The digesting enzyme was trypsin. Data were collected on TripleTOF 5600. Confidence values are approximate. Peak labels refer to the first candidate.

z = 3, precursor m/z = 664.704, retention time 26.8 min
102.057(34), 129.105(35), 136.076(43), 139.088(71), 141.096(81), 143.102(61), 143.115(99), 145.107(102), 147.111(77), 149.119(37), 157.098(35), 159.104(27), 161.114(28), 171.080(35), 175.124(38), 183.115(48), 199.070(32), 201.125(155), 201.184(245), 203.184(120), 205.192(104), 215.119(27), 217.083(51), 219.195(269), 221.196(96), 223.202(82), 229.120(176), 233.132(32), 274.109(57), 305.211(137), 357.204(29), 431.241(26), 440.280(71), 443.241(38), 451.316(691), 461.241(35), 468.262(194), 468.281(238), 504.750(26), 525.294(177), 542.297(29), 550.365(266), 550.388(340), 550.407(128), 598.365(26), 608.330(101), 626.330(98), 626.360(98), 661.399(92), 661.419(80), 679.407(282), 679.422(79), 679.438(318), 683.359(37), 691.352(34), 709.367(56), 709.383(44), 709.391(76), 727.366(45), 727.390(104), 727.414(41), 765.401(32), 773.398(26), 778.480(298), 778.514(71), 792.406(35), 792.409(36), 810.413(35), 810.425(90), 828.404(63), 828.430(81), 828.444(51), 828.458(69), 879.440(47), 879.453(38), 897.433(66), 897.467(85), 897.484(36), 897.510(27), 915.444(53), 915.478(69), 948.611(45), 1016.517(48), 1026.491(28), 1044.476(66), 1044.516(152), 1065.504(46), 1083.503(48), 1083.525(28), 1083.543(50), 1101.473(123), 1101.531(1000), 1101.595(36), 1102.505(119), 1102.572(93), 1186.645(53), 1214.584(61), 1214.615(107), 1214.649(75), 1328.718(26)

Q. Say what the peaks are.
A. 1101.531 (b8), 451.316 (y1), 550.388 (y2), 468.281 (b1), 525.294 (b2), 1044.516 (b7), 305.211 (intact tag), 1214.615 (b9), 727.390 (b4), 608.330 (b3-H2O), 810.425 (b5-H2O), 897.467 (b6-H2O), 661.419 (y3-H2O), 679.422 (y3), 440.280 (a1), 915.478 (b6), 828.444 (b5), 1016.517 (a7), 948.611 (y6), 709.383 (b4-H2O), 136.076 (immonium Y), 1026.491 (b7-H2O), 1083.525 (b8-H2O)

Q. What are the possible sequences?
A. [iTRAQ8plex]-YGTTTSEGIVEVK[iTRAQ8plex]
Assignment confidence: 99%